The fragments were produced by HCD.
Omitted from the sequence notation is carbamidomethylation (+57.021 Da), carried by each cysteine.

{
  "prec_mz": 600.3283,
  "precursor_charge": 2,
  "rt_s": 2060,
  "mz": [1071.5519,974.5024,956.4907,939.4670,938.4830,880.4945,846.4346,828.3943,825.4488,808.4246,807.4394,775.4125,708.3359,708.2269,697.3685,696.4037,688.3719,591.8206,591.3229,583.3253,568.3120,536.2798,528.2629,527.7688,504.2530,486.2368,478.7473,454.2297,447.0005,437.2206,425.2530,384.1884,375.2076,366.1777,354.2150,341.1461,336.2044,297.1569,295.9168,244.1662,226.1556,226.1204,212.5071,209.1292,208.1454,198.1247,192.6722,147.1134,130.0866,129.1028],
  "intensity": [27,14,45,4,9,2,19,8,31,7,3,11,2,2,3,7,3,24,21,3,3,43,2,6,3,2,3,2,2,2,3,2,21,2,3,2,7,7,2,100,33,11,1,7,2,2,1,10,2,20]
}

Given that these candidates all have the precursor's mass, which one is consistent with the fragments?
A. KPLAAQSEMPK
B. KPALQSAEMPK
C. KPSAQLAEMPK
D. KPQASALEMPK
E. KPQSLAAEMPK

Answer: D
b and y ions matched in the spectrum: 12 for A, 12 for B, 13 for C, 18 for D and 14 for E.

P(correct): 0.99
Fragment matches:
ion	m/z
y1-H2O	129.1028
y1-NH3	130.0866
y1	147.1134
internal-PQ-CO	198.1247
b2-H2O	208.1454
b2-NH3	209.1292
internal-PQ	226.1204
b2	226.1556
y2	244.1662
internal-PQA	297.1569
b3-H2O	336.2044
b3	354.2150
y3	375.2076
internal-PQAS	384.1884
b4	425.2530
b9++	478.7473
y4-H2O	486.2368
y4	504.2530
y10-NH3++	527.7688
y10++	536.2798
internal-PQASAL	568.3120
b6	583.3253
prec-H2O++	591.3229
prec-NH3++	591.8206
y6	688.3719
b7	696.4037
y7	775.4125
b8-H2O	807.4394
b8-NH3	808.4246
b8	825.4488
y8	846.4346
b9-H2O	938.4830
b9-NH3	939.4670
b9	956.4907
y9	974.5024
y10	1071.5519